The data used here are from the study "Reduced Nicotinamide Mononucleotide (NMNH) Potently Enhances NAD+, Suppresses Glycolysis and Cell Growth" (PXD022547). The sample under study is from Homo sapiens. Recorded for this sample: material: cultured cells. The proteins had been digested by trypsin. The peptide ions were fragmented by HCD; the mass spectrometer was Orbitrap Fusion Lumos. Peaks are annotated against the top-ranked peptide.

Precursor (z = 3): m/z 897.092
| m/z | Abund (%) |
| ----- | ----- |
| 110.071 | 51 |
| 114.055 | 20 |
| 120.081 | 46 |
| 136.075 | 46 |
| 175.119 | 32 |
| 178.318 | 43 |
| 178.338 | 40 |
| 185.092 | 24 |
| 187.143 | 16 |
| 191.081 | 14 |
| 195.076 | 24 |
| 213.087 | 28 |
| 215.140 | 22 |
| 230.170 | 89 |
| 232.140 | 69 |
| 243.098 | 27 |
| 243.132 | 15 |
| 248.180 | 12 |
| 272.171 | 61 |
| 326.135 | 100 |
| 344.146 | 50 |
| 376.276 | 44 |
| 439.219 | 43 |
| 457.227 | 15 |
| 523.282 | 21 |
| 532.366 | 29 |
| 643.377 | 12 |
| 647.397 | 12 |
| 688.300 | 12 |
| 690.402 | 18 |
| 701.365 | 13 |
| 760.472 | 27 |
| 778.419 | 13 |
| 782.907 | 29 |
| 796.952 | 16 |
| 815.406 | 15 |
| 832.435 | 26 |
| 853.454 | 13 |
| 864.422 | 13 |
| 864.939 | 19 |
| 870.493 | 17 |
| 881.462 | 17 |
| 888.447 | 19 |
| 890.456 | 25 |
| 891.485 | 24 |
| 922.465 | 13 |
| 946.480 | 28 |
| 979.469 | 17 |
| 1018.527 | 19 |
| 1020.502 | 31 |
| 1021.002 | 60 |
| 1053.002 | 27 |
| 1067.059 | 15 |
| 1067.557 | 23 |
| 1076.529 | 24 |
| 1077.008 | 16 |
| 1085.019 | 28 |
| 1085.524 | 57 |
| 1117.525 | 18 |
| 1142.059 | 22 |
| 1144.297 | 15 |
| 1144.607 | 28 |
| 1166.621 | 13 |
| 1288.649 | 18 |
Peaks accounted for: 175.119 -> y1 +R; 232.140 -> y2 +G; 864.422 -> y13(2+); 114.055 -> b1 +[Acetyl]-A; 243.098 -> b2 +E; 344.146 -> b3 +T; 457.227 -> b4 +L; 688.300 -> y7-CH4SO; 832.435 -> y13-CH4SO(2+); 326.135 -> b3-H2O; 439.219 -> b4-H2O; 120.081 -> imm(F); 136.075 -> imm(Y); 230.170 -> tag ion
Likeliest peptide: [Acetyl]-AETLEFNDVYQEVK[TMT6plex]GSM[Oxidation]NDGR
Reliability: 90%
Monoisotopic mass: 2688.2540 Da | Intensity explained: 33% | Bonds covered: 7 of 20 | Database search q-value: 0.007 | From protein: FACT complex subunit SSRP1 (SSRP1, Q08945) | Position in protein: 2-22 | Species: Homo sapiens | Precursor neutral mass: 2688.254 Da